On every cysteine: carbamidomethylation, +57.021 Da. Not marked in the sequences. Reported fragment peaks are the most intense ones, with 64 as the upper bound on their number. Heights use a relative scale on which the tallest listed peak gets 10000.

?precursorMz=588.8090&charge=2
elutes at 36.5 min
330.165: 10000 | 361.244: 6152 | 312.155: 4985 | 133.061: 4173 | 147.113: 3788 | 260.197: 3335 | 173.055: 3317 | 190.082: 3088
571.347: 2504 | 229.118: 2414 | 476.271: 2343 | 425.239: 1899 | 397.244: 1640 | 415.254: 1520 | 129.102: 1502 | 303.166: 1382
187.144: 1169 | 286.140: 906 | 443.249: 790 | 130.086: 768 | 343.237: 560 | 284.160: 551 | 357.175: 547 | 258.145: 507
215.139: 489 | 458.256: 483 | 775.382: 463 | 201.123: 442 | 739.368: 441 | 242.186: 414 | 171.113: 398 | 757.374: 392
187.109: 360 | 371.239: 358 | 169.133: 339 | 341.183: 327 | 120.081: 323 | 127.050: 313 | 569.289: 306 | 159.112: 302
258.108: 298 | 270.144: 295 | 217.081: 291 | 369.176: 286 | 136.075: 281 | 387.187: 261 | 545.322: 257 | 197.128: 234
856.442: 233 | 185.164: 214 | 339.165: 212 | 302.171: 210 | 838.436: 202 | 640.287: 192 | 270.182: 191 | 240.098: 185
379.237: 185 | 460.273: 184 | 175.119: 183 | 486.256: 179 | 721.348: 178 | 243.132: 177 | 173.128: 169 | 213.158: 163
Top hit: VSTSIETGVLGN, 85%; alternatively something else, 15%
Mods: none
Molecular formula: C49H85N13O20
Precursor error: +0.1 ppm
Bond coverage: 5 of 11
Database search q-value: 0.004
Protein's organism: Olea europaea
Observed mass: 1175.603 Da
Cleavage: one end was not made by the enzyme
Residues the ladder does not order: V1-S2, T3-G8
Peak annotations: 330.165: internal-SIE | 312.155: internal-SIE-H2O | 133.061: y1 | 173.055: y2-NH3 | 190.082: y2 | 303.166: y3 | 286.140: y3-NH3 | 284.160: internal-TSI-H2O | 357.175: b4-H2O | 258.145: internal-TGV | 775.382: b8 | 757.374: b8-H2O | 187.109: b2 | 159.112: a2 | 270.144: b3-H2O | 387.187: internal-ETGV | 856.442: b9-H2O | 302.171: internal-TSI | 270.182: internal-GVL

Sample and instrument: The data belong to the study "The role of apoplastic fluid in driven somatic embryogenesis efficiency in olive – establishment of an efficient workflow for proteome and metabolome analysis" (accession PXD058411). Organism(s): Olea europaea subsp. europaea. The enzyme used for digestion was trypsin. What were the spectra measured on? Orbitrap Exploris 240.